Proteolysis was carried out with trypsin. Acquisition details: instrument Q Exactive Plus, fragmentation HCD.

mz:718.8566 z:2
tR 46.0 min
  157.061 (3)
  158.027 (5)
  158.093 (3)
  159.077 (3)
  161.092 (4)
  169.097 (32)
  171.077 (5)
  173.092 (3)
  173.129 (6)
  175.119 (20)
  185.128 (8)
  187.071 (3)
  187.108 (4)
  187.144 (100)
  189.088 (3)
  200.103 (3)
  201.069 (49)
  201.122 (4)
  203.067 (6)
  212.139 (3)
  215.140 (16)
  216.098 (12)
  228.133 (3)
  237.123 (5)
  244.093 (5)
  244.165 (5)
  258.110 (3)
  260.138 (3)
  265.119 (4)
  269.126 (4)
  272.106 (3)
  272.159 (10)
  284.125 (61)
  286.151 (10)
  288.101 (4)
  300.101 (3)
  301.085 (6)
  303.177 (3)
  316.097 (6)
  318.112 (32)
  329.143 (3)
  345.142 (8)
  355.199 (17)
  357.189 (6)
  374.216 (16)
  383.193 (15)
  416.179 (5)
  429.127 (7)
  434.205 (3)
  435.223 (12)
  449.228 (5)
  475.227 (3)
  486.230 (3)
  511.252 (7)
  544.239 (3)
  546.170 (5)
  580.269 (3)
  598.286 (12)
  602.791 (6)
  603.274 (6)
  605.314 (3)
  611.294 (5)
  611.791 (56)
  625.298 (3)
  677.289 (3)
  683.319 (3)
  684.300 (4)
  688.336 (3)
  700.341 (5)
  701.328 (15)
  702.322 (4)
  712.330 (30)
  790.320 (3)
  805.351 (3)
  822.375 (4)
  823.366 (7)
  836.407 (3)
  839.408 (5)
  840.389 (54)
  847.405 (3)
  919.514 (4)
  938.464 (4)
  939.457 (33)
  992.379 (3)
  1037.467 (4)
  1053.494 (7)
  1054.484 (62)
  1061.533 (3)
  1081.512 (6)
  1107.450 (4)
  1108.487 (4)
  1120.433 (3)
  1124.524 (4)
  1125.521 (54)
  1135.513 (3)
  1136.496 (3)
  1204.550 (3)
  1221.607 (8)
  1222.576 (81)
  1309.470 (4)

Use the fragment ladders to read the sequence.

The precursor ion (m/z 718.8566, charge 2+) has a neutral mass of 1435.699 Da.

y ions: C-terminus first, starting mass water plus a proton (19.018):
y1 185.128: +166.110 = R(+10.01)
y2 272.159: +87.031 = S
y3 435.223: +163.064 = Y
y4 598.286: +163.063 = Y
y5 712.330: +114.044 = N
y6 840.389: +128.059 = Q
y7 939.457: +99.068 = V
y8 1054.484: +115.027 = D
y9 1125.521: +71.037 = A
y10 1222.576: +97.055 = P
MH+ exceeds the last y ion by 214.13, corresponding to a gap consistent with L/I + T

Result: <214.13>PADVQNYYSR(+10), incomplete where a mass is shown.

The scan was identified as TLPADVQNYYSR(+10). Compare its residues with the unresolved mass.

Gap 214.13 -> TL (214.132)
Its calculated mass is 1435.697 Da, and the precursor gives 1435.699.

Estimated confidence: 99%
What each peak is:
159.077: AD-28 internal
169.097: PA internal
185.128: y(1)
187.071: AD internal
187.144: a(2)
215.140: b(2)
228.133: VQ internal
272.159: y(2)
284.125: PAD internal
383.193: PADV internal
435.223: y(3)
511.252: PADVQ internal
598.286: y(4)
602.791: y(10)-18^2
603.274: y(10)-17^2
611.791: y(10)^2
625.298: PADVQN internal
712.330: y(5)
822.375: y(6)-18
823.366: y(6)-17
840.389: y(6)
939.457: y(7)
1037.467: y(8)-17
1054.484: y(8)
1108.487: y(9)-17
1125.521: y(9)
1222.576: y(10)